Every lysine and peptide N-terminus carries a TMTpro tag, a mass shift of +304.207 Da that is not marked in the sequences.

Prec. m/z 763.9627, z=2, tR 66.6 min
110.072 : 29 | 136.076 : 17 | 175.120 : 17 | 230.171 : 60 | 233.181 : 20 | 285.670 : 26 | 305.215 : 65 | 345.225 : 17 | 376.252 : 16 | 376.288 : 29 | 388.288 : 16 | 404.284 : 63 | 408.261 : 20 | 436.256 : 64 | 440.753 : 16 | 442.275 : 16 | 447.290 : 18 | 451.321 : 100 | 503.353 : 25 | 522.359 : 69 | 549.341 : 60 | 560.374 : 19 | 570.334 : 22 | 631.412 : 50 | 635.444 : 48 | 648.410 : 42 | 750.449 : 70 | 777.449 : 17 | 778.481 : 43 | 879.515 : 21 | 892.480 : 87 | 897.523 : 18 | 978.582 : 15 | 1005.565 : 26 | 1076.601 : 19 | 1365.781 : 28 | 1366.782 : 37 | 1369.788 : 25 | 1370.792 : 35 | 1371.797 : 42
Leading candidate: MLVEDIAK [high, 99%]
Elemental formula: C56[13C]14H121N11[15N]4O19S
Theoretical neutral mass: 1525.9035 Da
Precursor mass error: +4.8 ppm
Bond coverage: 7 of 7
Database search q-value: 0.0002
Source protein: Glutathione hydrolase 5 proenzyme (Ggt5, Q9Z2A9)
Observed mass: 1525.911 Da
Fragment ions: 451.321 = y1 | 892.480 = b5 | 522.359 = y2 | 305.215 = cleaved tag | 436.256 = b1 | 549.341 = b2 | 635.444 = y3 | 648.410 = b3 | 1005.565 = b6 | 879.515 = y5 | 408.261 = a1 | 1076.601 = b7 | 777.449 = b4 | 978.582 = y6

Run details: Species of origin: Mus musculus. Sample details: material: heart tissue; fraction: 40. Cleaved with trypsin. Instrument used: Q Exactive HF. Fragmentation used: HCD.